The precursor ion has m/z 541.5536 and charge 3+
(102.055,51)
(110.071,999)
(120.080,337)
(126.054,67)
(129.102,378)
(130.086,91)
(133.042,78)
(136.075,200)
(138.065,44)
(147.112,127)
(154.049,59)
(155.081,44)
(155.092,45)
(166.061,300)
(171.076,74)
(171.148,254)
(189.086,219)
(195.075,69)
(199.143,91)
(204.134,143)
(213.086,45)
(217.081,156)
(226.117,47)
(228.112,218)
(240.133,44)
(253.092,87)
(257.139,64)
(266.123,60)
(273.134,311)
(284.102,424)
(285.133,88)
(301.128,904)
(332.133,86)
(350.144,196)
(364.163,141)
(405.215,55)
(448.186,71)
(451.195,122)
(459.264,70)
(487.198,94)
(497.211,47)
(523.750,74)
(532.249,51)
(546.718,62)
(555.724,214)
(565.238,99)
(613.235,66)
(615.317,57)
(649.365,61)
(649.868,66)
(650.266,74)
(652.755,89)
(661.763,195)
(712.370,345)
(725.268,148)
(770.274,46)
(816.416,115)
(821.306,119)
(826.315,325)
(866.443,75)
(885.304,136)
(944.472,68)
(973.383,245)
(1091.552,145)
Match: YHPDHFTC[Carbamidomethyl]NSC[Carbamidomethyl]GK, probability 99%
Modified residues: carbamidomethylation on C8 and carbamidomethylation on C11
Cleavages seen: 11 of 12
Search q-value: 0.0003
Protein: PDZ and LIM domain protein 5-like isoform X2 (LOC116308055, A0A6P8J3P7)
Peptide ends: one end was not made by the enzyme
Residues whose order the peaks leave open: Y1-H2
Fragment ions:
110.071: Imm-H
120.080: Imm-F
129.102: y1-H2O
130.086: y1-NH3
133.042: Imm-C(cam)
136.075: Imm-Y
147.112: y1
204.134: y2
213.086: int(PD)
253.092: int(DH)
257.139: int(HF-CO)
273.134: a2
285.133: int(HF)
301.128: b2
350.144: int(HPD)
364.163: y3
451.195: y4
487.198: y8++
497.211: int(PDHF)
546.718: y9-H2O++
555.724: y9++
565.238: y5
613.235: y10++
650.266: b5
652.755: y11-H2O++
661.763: y11++
725.268: y6
826.315: y7
973.383: y8

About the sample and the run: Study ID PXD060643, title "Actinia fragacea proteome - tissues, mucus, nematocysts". Sample: Actinia fragacea. Digested with trypsin. Fragmentation by HCD; spectra measured on Q Exactive HF.